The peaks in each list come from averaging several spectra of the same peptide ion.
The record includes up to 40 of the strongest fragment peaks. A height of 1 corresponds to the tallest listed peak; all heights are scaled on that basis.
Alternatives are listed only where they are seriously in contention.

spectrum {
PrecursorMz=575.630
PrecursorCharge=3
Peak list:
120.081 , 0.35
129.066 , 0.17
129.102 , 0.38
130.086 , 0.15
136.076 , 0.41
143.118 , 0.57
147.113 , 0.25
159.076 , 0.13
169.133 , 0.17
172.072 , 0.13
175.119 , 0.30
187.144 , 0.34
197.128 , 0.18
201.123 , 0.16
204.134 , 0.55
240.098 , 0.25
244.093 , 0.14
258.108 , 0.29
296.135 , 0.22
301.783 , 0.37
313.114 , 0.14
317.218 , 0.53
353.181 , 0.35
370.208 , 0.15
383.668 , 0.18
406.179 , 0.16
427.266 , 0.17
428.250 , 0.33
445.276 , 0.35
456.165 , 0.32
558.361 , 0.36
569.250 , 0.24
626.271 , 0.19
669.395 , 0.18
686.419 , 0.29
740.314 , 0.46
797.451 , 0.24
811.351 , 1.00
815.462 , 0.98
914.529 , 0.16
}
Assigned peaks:
y1-H2O 129.102
y1-NH3 130.086
y1 147.113
b2 159.076
int GN 172.072
y2 204.134
int EQ-H2O 240.098
int EQ 258.108
b3 296.135
y3 317.218
int QIQ 370.208
b8^2 406.179
y4-H2O 427.266
y4-NH3 428.250
y4 445.276
b4 456.165
y5 558.361
b5 569.250
b6 626.271
y6-NH3 669.395
y6 686.419
b7 740.314
y7-H2O 797.451
b8 811.351
y7 815.462
y8 914.529
Possible sequences:
1. SAHC(cam)IGNAVEQIQLGK, near certain
Calculated mass: 1723.8676 Da
Source protein: 3-oxoacyl-[acyl-carrier-protein] synthase 1 (fabB, P0A953)

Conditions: The sample is from Escherichia coli. Precursors were fragmented using HCD.